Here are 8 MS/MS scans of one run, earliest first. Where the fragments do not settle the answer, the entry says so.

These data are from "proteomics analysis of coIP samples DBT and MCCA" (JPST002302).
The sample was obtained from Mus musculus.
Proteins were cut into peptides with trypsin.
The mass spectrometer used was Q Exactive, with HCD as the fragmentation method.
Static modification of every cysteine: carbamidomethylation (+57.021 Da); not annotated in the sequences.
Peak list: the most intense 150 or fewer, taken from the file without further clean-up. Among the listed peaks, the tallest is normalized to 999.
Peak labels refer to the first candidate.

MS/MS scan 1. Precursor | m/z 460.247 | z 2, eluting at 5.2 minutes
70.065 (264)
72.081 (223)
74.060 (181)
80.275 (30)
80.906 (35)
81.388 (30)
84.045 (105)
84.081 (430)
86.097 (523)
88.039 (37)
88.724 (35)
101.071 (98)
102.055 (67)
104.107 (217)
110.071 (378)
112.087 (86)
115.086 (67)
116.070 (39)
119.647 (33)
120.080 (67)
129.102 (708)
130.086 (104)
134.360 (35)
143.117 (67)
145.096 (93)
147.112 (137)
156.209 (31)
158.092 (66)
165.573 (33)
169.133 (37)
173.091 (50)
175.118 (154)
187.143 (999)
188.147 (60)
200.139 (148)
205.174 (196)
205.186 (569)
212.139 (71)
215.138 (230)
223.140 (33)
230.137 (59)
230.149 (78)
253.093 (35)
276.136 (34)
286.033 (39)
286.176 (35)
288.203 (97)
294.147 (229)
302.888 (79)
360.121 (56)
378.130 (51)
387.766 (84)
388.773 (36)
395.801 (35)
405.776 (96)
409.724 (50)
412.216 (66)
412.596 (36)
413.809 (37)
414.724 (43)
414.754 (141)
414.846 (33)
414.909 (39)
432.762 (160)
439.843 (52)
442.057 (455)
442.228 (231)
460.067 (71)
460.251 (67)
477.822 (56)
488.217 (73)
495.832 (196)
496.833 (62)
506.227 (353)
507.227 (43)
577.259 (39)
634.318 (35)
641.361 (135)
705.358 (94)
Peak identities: 147.11 is y(1) | 294.15 is y(2) | 506.23 is y(4) | 634.32 is y(5) | 705.36 is y(6) | 409.72 is y(7)^2 | 215.14 is b(2) | 286.18 is b(3) | 129.10 is y(1)-H2O | 130.09 is y(1)-NH3 | 230.15 is y(2)-CH4SO | 276.14 is y(2)-H2O | 442.23 is y(4)-CH4SO | 488.22 is y(4)-H2O | 641.36 is y(6)-CH4SO | 74.06 is a(1) | 187.14 is a(2) | 460.25 is precursor^2 | 360.12 is int. PN(deam)M(ox) | 412.22 is int. AKPN(deam) | 70.07 is immonium P | 84.08 is immonium K-NH3 | 86.10 is immonium L/I | 188.15 is a(2) iso1 | 507.23 is y(4) iso1
ID: TLAKPN(deam)M(ox)K
Conf.: firm
Competing matches: none
Explained intensity: 50%
Cleavages seen: 6 of 7
Protein's organism: Mus musculus

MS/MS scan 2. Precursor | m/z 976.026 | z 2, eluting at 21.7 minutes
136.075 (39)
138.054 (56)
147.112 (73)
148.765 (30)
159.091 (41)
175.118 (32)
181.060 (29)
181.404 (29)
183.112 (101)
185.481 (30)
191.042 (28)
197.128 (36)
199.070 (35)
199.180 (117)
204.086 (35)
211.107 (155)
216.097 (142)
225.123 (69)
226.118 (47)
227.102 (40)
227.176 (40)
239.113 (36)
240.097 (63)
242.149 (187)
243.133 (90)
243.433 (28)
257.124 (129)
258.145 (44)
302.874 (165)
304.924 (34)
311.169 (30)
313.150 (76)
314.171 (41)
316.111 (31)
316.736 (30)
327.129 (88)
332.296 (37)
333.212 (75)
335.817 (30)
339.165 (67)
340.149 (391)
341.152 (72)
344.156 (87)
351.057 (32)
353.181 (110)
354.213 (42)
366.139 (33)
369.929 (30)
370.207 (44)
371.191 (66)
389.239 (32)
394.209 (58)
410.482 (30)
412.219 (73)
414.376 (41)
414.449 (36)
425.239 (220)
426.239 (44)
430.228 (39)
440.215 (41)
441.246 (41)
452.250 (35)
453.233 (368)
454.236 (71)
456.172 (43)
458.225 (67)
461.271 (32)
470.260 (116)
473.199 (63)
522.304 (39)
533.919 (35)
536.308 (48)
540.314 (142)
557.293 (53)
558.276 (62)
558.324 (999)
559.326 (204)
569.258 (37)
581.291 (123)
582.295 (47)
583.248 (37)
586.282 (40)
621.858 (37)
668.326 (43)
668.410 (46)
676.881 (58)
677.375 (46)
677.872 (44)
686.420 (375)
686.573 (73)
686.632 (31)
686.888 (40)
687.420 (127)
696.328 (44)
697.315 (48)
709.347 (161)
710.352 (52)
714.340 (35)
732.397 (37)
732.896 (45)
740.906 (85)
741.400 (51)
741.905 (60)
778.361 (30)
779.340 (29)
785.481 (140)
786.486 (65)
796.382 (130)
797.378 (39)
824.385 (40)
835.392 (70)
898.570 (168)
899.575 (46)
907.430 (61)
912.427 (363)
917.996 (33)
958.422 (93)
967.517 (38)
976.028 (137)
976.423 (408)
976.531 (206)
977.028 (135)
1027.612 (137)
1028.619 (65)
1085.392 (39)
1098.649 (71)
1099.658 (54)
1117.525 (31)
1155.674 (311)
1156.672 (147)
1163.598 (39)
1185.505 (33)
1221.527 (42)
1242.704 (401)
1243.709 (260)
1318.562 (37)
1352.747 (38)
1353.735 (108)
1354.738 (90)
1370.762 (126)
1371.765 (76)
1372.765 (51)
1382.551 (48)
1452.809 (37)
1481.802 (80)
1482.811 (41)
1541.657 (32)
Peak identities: 147.11 is y(1) | 333.21 is y(3) | 461.27 is y(5) | 558.32 is y(6) | 686.42 is y(7) | 785.48 is y(8) | 898.57 is y(9) | 1027.61 is y(10) | 1098.65 is y(11) | 1155.67 is y(12) | 1242.70 is y(13) | 621.86 is y(13)^2 | 1370.76 is y(14) | 1481.80 is y(15) | 470.26 is b(4) | 581.29 is b(5) | 709.35 is b(6) | 796.38 is b(7) | 540.31 is y(6)-H2O | 668.41 is y(7)-H2O | 1352.75 is y(14)-H2O | 1353.74 is y(14)-NH3 | 676.88 is y(14)-H2O^2 | 732.40 is y(15)-H2O^2 | 211.11 is b(2)-H2O | 339.17 is b(3)-H2O | 340.15 is b(3)-NH3 | 452.25 is b(4)-H2O | 453.23 is b(4)-NH3 | 835.39 is b(8)-H2O | 967.52 is precursor-NH3^2 | 976.03 is precursor^2 | 197.13 is int. LQ(-nh3)-CO | 216.10 is int. QS | 225.12 is int. LQ(-nh3) | 226.12 is int. PGA | 240.10 is int. Q(-nh3)Q | 242.15 is int. QL | 243.13 is int. EL | 258.15 is int. ASV | 313.15 is int. PGAS | 314.17 is int. AEL | 327.13 is int. Q(-nh3)QS | 344.16 is int. QSGA | 353.18 is int. QLQ(-nh3) | 354.21 is int. KPGA | 371.19 is int. GAEL | 412.22 is int. PGASV | 440.22 is int. LQ(-nh3)QS | 341.15 is b(3)-NH3 iso1 | 454.24 is b(4)-NH3 iso1 | 559.33 is y(6) iso1 | 582.30 is b(5) iso1 | 710.35 is b(6) iso1 | 732.90 is y(15)-H2O^2 iso1 | 786.49 is y(8) iso1 | 899.58 is y(9) iso1 | 976.53 is precursor^2 iso1 | 977.03 is precursor^2 iso2 | 1028.62 is y(10) iso1 | 1099.66 is y(11) iso1 | 1156.67 is y(12) iso1 | 1243.71 is y(13) iso1 | 1354.74 is y(14)-NH3 iso1 | 1371.77 is y(14) iso1 | 1372.77 is y(14) iso2 | 1482.81 is y(15) iso1
ID: EVQLQ(-nh3)QSGAELVKPGASVK
Conf.: fair
Competing matches: none

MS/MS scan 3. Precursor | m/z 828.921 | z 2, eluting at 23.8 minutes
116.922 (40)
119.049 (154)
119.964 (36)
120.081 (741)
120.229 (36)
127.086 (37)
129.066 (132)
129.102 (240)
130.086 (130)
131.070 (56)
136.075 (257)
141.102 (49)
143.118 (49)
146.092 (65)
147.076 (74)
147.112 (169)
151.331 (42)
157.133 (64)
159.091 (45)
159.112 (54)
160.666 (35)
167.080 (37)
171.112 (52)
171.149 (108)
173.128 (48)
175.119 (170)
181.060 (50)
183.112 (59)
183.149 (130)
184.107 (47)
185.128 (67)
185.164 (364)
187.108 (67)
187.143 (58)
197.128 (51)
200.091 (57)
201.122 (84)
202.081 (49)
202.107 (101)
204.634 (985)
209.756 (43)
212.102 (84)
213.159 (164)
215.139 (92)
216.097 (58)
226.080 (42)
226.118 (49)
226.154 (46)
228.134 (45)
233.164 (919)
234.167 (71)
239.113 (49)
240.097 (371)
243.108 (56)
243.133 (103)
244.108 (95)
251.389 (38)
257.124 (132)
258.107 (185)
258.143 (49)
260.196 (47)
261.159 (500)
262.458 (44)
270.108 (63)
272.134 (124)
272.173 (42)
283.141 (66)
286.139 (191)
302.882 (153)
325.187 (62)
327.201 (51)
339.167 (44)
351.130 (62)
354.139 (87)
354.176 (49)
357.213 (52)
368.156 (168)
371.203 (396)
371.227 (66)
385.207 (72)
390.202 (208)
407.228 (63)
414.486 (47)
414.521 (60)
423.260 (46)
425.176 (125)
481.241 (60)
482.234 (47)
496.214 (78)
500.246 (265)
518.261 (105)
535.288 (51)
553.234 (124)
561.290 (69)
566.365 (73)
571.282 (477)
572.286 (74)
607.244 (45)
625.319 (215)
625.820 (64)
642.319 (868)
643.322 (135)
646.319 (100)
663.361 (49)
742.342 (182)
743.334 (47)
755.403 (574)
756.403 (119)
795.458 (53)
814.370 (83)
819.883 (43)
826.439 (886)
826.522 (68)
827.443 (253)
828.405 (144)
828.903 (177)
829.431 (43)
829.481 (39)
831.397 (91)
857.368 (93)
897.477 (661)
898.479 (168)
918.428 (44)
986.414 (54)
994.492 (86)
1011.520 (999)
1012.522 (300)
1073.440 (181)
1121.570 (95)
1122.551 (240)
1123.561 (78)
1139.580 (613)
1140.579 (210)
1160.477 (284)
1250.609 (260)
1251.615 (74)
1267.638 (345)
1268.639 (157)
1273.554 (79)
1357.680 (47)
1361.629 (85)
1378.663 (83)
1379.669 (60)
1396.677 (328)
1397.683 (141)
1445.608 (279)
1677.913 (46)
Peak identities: 175.12 is y(1) | 272.13 is y(2) | 371.20 is y(3) | 500.25 is y(4) | 571.28 is y(5) | 642.32 is y(6) | 755.40 is y(7) | 826.44 is y(8) | 897.48 is y(9) | 1011.52 is y(10) | 1139.58 is y(11) | 1267.64 is y(12) | 1396.68 is y(13) | 261.16 is b(2) | 390.20 is b(3) | 518.26 is b(4) | 646.32 is b(5) | 831.40 is b(7) | 354.18 is y(3)-NH3 | 482.23 is y(4)-H2O | 994.49 is y(10)-NH3 | 1121.57 is y(11)-H2O | 1122.55 is y(11)-NH3 | 561.29 is y(11)-H2O^2 | 1250.61 is y(12)-NH3 | 625.32 is y(12)-H2O^2 | 1378.66 is y(13)-H2O | 743.33 is b(6)-NH3 | 814.37 is b(7)-NH3 | 233.16 is a(2) | 157.13 is int. AL-CO | 185.13 is int. AL | 215.14 is int. LE-CO | 240.10 is int. EQ-H2O | 243.11 is int. QN | 243.13 is int. LE | 257.12 is int. QQ | 258.11 is int. EQ | 327.20 is int. AALA | 385.21 is int. LAAE | 120.08 is immonium F | 234.17 is a(2) iso1 | 572.29 is y(5) iso1 | 625.82 is y(12)-H2O^2 iso1 | 643.32 is y(6) iso1 | 756.40 is y(7) iso1 | 827.44 is y(8) iso1 | 898.48 is y(9) iso1 | 1012.52 is y(10) iso1 | 1123.56 is y(11)-NH3 iso1 | 1140.58 is y(11) iso1 | 1251.62 is y(12)-NH3 iso1 | 1268.64 is y(12) iso1 | 1379.67 is y(13)-H2O iso1 | 1397.68 is y(13) iso1
ID: FLEQQNAALAAEVN(-nh3)R
Conf.: fair
Competing matches: none

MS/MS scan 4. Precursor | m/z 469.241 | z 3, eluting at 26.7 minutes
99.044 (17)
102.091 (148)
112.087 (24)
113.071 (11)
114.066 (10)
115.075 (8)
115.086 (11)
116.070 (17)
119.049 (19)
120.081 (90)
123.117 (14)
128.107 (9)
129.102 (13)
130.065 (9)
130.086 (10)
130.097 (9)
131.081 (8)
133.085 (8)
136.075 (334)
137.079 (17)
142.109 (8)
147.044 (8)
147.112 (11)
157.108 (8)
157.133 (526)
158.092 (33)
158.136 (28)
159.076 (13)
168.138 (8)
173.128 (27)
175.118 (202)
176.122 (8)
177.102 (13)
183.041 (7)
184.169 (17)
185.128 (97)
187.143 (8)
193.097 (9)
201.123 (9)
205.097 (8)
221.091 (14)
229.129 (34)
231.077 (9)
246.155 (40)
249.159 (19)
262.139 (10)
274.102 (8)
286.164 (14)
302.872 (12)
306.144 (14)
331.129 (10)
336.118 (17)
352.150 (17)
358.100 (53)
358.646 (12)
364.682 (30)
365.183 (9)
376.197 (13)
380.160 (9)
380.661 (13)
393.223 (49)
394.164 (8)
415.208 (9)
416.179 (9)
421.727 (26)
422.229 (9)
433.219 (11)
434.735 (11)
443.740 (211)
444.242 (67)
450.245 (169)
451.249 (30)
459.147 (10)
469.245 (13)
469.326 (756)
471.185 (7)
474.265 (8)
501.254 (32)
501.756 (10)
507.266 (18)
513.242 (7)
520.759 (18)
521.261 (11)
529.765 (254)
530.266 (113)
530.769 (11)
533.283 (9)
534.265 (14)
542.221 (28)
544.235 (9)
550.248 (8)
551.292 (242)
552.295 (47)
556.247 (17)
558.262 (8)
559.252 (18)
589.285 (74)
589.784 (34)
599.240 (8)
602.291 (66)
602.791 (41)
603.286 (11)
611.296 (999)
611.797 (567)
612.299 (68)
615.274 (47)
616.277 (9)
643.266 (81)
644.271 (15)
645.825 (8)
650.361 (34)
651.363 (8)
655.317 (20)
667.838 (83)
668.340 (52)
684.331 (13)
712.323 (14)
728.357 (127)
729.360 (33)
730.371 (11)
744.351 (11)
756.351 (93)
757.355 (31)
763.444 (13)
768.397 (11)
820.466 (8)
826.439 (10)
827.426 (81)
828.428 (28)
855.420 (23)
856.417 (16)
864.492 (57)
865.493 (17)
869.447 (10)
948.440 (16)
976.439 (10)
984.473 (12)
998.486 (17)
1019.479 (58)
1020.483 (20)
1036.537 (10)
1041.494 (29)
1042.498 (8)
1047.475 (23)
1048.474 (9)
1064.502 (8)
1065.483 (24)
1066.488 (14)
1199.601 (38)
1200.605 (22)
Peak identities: 175.12 is y(1) | 246.16 is y(2) | 393.22 is y(3) | 450.25 is y(4) | 551.29 is y(5) | 650.36 is y(6) | 763.44 is y(7) | 864.49 is y(8) | 501.25 is y(9)^2 | 529.77 is y(10)^2 | 611.30 is y(11)^2 | 667.84 is y(12)^2 | 185.13 is b(2) | 542.22 is b(5) | 643.27 is b(6) | 756.35 is b(7) | 855.42 is b(8) | 157.11 is y(1)-H2O | 158.09 is y(1)-NH3 | 229.13 is y(2)-NH3 | 376.20 is y(3)-NH3 | 433.22 is y(4)-NH3 | 533.28 is y(5)-H2O | 534.27 is y(5)-NH3 | 984.47 is y(9)-NH3 | 1041.49 is y(10)-NH3 | 520.76 is y(10)-H2O^2 | 602.29 is y(11)-H2O^2 | 157.13 is a(2) | 615.27 is a(6) | 728.36 is a(7) | 827.43 is a(8) | 131.08 is int. TG-CO | 159.08 is int. TG | 173.13 is int. VT-CO | 177.10 is int. GF-CO | 193.10 is int. YG-CO | 201.12 is int. VT | 205.10 is int. GF | 221.09 is int. YG | 306.14 is int. TGF | 352.15 is int. D(na)TL | 358.10 is int. YGD(na) | 459.15 is int. YGD(na)T | 471.19 is int. LYGD(na) | 112.09 is immonium R-NH3 | 120.08 is immonium F | 136.08 is immonium Y | 137.08 is immonium Y iso1 | 158.14 is a(2) iso1 | 176.12 is y(1) iso1 | 451.25 is y(4) iso1 | 501.76 is y(9)^2 iso1 | 521.26 is y(10)-H2O^2 iso1 | 530.27 is y(10)^2 iso1 | 530.77 is y(10)^2 iso2 | 552.30 is y(5) iso1 | 602.79 is y(11)-H2O^2 iso1 | 611.80 is y(11)^2 iso1 | 612.30 is y(11)^2 iso2 | 616.28 is a(6) iso1 | 644.27 is b(6) iso1 | 651.36 is y(6) iso1 | 668.34 is y(12)^2 iso1 | 729.36 is a(7) iso1 | 757.36 is b(7) iso1 | 828.43 is a(8) iso1 | 856.42 is b(8) iso1 | 865.49 is y(8) iso1 | 1042.50 is y(10)-NH3 iso1
ID: ALYGDTLVTGFAR, carrying a sodium ion in place of a proton (+21.982 Da) at an undetermined site
Conf.: good
Competing matches: none
Protein's organism: Mus musculus

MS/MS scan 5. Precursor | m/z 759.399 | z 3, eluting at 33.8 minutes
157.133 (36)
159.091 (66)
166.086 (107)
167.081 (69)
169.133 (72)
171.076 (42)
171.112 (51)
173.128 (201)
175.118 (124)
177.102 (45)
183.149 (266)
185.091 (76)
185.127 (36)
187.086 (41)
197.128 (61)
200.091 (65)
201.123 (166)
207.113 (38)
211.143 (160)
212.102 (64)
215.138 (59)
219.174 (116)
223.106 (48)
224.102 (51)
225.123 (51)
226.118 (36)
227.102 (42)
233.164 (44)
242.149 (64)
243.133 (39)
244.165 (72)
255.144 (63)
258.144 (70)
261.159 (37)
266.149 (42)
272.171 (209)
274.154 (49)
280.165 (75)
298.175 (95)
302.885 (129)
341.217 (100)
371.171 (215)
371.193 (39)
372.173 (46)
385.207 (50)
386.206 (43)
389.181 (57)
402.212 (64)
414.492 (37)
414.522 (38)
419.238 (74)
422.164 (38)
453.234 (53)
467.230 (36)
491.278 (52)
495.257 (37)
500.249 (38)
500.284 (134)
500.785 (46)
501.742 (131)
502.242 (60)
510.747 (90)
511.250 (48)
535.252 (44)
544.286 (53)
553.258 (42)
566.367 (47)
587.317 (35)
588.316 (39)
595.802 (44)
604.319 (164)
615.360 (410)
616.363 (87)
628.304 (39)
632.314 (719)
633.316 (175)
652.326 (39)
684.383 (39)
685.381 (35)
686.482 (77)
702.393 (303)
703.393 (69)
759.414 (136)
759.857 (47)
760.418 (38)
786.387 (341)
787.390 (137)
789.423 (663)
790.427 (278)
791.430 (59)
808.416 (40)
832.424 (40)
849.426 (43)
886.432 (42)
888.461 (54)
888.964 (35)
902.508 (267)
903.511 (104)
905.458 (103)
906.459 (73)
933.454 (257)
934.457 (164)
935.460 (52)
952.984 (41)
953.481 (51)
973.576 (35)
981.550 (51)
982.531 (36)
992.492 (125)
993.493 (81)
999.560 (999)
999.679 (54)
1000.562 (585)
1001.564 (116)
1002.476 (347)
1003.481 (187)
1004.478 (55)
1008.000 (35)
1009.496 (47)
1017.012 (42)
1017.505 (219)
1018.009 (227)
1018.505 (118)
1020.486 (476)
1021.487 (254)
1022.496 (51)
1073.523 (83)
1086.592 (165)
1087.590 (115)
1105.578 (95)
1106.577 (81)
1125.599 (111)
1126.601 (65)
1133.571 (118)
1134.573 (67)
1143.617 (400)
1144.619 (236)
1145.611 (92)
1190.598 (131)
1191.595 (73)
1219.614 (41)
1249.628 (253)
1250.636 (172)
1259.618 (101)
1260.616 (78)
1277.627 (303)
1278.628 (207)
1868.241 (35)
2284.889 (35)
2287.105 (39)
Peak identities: 175.12 is y(1) | 272.17 is y(2) | 419.24 is y(3) | 615.36 is y(5) | 702.39 is y(6) | 789.42 is y(7) | 902.51 is y(8) | 999.56 is y(9) | 500.28 is y(9)^2 | 1086.59 is y(10) | 1143.62 is y(11) | 632.31 is b(6) | 786.39 is b(8) | 933.45 is b(9) | 467.23 is b(9)^2 | 1020.49 is b(10) | 510.75 is b(10)^2 | 1133.57 is b(11) | 1190.60 is b(12) | 595.80 is b(12)^2 | 1277.63 is b(13) | 255.14 is y(2)-NH3 | 402.21 is y(3)-NH3 | 684.38 is y(6)-H2O | 981.55 is y(9)-H2O | 982.53 is y(9)-NH3 | 491.28 is y(9)-H2O^2 | 1125.60 is y(11)-H2O | 1002.48 is b(10)-H2O | 501.74 is b(10)-H2O^2 | 1259.62 is b(13)-H2O | 604.32 is a(6) | 905.46 is a(9) | 992.49 is a(10) | 1105.58 is a(11) | 1249.63 is a(13) | 167.08 is int. SP-H2O | 169.13 is int. PV-CO | 171.11 is int. LG | 173.13 is int. SL-CO | 183.15 is int. PL-CO | 185.09 is int. SP | 197.13 is int. PV | 201.12 is int. SL | 211.14 is int. PL | 226.12 is int. GAP | 258.14 is int. SLG | 280.17 is int. SPL-H2O | 298.18 is int. SPL | 371.19 is int. SSPV | 385.21 is int. SPLS | 389.18 is int. PGFS | 500.79 is y(9)^2 iso1 | 502.24 is b(10)-H2O^2 iso1 | 511.25 is b(10)^2 iso1 | 616.36 is y(5) iso1 | 633.32 is b(6) iso1 | 685.38 is y(6)-H2O iso1 | 703.39 is y(6) iso1 | 787.39 is b(8) iso1 | 790.43 is y(7) iso1 | 791.43 is y(7) iso2 | 903.51 is y(8) iso1 | 906.46 is a(9) iso1 | 934.46 is b(9) iso1 | 935.46 is b(9) iso2 | 993.49 is a(10) iso1 | 1000.56 is y(9) iso1 | 1001.56 is y(9) iso2 | 1003.48 is b(10)-H2O iso1 | 1004.48 is b(10)-H2O iso2 | 1021.49 is b(10) iso1 | 1022.50 is b(10) iso2 | 1087.59 is y(10) iso1 | 1106.58 is a(11) iso1 | 1126.60 is y(11)-H2O iso1 | 1134.57 is b(11) iso1 | 1144.62 is y(11) iso1 | 1191.60 is b(12) iso1 | 1250.64 is a(13) iso1 | 1260.62 is b(13)-H2O iso1 | 1278.63 is b(13) iso1
ID: (ac)-RTFGGAPGFSLGSPLSSPVFPR
Conf.: speculative
Competing matches: none

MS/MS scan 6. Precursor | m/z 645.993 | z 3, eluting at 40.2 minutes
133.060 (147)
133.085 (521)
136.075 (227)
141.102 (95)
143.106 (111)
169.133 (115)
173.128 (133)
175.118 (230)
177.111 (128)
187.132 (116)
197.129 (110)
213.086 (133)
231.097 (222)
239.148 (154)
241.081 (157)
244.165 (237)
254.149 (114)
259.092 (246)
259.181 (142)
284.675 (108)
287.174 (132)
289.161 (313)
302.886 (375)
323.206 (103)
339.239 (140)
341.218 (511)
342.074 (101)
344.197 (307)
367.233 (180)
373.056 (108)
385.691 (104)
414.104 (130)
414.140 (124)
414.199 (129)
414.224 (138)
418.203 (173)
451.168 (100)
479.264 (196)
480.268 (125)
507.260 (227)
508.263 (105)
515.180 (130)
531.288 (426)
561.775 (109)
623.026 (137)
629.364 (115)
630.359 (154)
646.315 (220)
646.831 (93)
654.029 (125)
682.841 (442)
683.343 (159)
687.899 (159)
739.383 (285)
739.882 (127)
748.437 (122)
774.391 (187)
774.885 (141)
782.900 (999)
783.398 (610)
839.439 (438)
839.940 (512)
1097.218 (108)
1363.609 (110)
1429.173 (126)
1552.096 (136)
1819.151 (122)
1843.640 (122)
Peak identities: 175.12 is y(1) | 289.16 is y(2) | 418.20 is y(3) | 531.29 is y(4) | 630.36 is y(5) | 561.78 is y(9)^2 | 682.84 is y(11)^2 | 739.38 is y(12)^2 | 782.90 is y(13)^2 | 839.44 is y(14)^2 | 259.09 is b(2) | 774.39 is y(13)-NH3^2 | 241.08 is b(2)-H2O | 231.10 is a(2) | 341.22 is int. QVI | 683.34 is y(11)^2 iso1 | 739.88 is y(12)^2 iso1 | 783.40 is y(13)^2 iso1 | 839.94 is y(14)^2 iso1
ID: EEISLLEDLNQVIENR and a sodium ion in place of a proton (+21.982 Da), position not fixed by the fragments
Conf.: good
Competing matches: none
Protein's organism: Mus musculus

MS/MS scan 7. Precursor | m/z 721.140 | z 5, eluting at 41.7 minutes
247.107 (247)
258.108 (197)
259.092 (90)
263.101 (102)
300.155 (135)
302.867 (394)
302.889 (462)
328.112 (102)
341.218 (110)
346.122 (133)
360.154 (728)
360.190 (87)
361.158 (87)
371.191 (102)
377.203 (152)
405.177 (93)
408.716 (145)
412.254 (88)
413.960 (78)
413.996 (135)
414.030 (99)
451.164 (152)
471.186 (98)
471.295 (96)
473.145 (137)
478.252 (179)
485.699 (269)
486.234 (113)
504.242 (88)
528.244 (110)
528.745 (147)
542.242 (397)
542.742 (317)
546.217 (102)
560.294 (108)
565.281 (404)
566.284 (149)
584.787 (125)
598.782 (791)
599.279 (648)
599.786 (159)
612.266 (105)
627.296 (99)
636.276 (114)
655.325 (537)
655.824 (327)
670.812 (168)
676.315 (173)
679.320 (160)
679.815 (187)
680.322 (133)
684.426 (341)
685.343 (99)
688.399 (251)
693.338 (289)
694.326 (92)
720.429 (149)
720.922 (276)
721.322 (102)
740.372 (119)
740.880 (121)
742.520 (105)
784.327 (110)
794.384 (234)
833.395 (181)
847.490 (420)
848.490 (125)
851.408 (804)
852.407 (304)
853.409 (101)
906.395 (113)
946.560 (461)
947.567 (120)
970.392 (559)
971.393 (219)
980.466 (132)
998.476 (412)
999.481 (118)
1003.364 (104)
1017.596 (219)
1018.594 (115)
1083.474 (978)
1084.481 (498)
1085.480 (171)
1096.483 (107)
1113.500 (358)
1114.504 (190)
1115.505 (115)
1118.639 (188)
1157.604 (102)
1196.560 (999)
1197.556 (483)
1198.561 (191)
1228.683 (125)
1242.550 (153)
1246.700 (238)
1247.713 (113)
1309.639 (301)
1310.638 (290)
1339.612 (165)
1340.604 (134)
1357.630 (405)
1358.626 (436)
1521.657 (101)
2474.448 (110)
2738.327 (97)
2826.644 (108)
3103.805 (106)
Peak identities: 377.20 is y(3) | 478.25 is y(4) | 565.28 is y(5) | 693.34 is y(6) | 794.38 is y(7) | 851.41 is y(8) | 998.48 is y(9) | 1113.50 is y(10) | 1357.63 is y(12) | 679.32 is y(12)^2 | 784.33 is b(7) | 970.39 is b(9) | 485.70 is b(9)^2 | 1083.47 is b(10) | 542.24 is b(10)^2 | 1196.56 is b(11) | 598.78 is b(11)^2 | 1309.64 is b(12) | 655.33 is b(12)^2 | 740.37 is b(14)^2 | 676.32 is y(6)-NH3 | 833.40 is y(8)-H2O | 980.47 is y(9)-H2O | 1096.48 is y(10)-NH3 | 1242.55 is y(11)-H2O | 1339.61 is y(12)-H2O | 906.40 is b(9)-CH4SO | 258.11 is int. GEA | 259.09 is int. EE | 263.10 is int. FD | 300.16 is int. LDA | 328.11 is int. SEE-H2O | 346.12 is int. SEE | 360.15 is int. PFD | 371.19 is int. LGEA | 405.18 is int. GEAF | 361.16 is int. PFD iso1 | 542.74 is b(10)^2 iso1 | 566.28 is y(5) iso1 | 599.28 is b(11)^2 iso1 | 599.79 is b(11)^2 iso2 | 655.82 is b(12)^2 iso1 | 679.82 is y(12)^2 iso1 | 680.32 is y(12)^2 iso2 | 740.88 is b(14)^2 iso1 | 852.41 is y(8) iso1 | 853.41 is y(8) iso2 | 971.39 is b(9) iso1 | 999.48 is y(9) iso1 | 1084.48 is b(10) iso1 | 1085.48 is b(10) iso2 | 1114.50 is y(10) iso1 | 1115.51 is y(10) iso2 | 1197.56 is b(11) iso1 | 1198.56 is b(11) iso2 | 1310.64 is b(12) iso1 | 1340.60 is y(12)-H2O iso1 | 1358.63 is y(12) iso1
ID: AM(ox)EDAHLDAILILGEAFASEEPFDFGTQSTTEK at M+2
Conf.: good
Competing matches: none
Explained intensity: 68%
Cleavages seen: 15 of 32
Protein's organism: Mus musculus

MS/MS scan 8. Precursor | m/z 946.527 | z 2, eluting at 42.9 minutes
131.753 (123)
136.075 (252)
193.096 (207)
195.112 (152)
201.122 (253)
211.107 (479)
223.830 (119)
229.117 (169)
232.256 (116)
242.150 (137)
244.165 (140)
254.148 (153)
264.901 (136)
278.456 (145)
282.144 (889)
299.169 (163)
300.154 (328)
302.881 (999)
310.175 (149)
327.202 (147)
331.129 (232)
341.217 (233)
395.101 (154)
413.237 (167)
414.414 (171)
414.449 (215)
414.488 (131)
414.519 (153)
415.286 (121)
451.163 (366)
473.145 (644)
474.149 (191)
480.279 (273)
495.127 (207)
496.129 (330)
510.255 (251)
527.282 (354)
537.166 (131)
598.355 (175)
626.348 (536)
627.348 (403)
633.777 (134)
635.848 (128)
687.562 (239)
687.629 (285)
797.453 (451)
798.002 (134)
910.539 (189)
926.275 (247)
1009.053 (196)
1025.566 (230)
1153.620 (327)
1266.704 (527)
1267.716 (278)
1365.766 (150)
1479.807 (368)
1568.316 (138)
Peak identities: 310.18 is y(2) | 480.28 is y(4) | 797.45 is y(7) | 910.54 is y(8) | 1025.57 is y(9) | 1153.62 is y(10) | 1266.70 is y(11) | 1365.77 is y(12) | 1479.81 is y(13) | 229.12 is b(2) | 300.15 is b(3) | 413.24 is b(4) | 527.28 is b(5) | 626.35 is b(6) | 211.11 is b(2)-H2O | 282.14 is b(3)-H2O | 510.26 is b(5)-NH3 | 201.12 is a(2) | 598.36 is a(6) | 242.15 is int. LQ | 299.17 is int. ALN | 327.20 is int. LNV | 341.22 is int. VLQ | 136.08 is immonium Y | 627.35 is b(6) iso1 | 1267.72 is y(11) iso1
ID: (ac)-VSALNVLQDLGLFGLYK
Conf.: good
Competing matches: none
Explained intensity: 54%
Cleavages seen: 11 of 16
Protein's organism: Mus musculus